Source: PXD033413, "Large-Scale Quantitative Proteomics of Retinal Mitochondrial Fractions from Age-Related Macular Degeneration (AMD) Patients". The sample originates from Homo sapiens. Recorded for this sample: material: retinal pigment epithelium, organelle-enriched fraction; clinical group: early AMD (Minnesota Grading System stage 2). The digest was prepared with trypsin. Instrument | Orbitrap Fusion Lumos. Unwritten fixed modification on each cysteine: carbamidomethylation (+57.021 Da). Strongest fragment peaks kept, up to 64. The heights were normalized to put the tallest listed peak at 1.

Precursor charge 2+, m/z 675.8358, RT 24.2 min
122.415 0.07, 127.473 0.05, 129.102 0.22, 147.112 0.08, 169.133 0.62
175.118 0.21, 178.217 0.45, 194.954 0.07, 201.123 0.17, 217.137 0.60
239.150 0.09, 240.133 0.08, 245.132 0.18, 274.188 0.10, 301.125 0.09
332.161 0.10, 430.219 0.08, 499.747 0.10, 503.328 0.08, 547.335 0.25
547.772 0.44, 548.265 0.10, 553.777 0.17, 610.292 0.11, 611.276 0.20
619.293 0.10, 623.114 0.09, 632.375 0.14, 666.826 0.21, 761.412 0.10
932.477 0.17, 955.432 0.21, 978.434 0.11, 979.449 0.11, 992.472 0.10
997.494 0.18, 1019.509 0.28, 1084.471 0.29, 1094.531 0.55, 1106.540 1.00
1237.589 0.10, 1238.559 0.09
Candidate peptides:
1. LMSSGNEESLRK (99%)
PTMs: none
Share of listed intensity explained: 45%
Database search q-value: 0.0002
Protein match: Carnitine O-palmitoyltransferase 2, mitochondrial (CPT2, P23786)
Measured neutral mass: 1349.657 Da
Residues whose order the peaks leave open: G5-N6, S9-R11
Peak identities: y1-H2O at 129.102, y1 at 147.112, SL internal at 201.123, a2 at 217.137, b2 at 245.132, b3 at 332.161, y4 at 503.328, y10++ at 553.777, y11-H2O++ at 610.292, y11++ at 619.293, y5 at 632.375, p-H2O++ at 666.826, y6 at 761.412, y8 at 932.477, y9 at 1019.509, y10 at 1106.540, y11 at 1237.589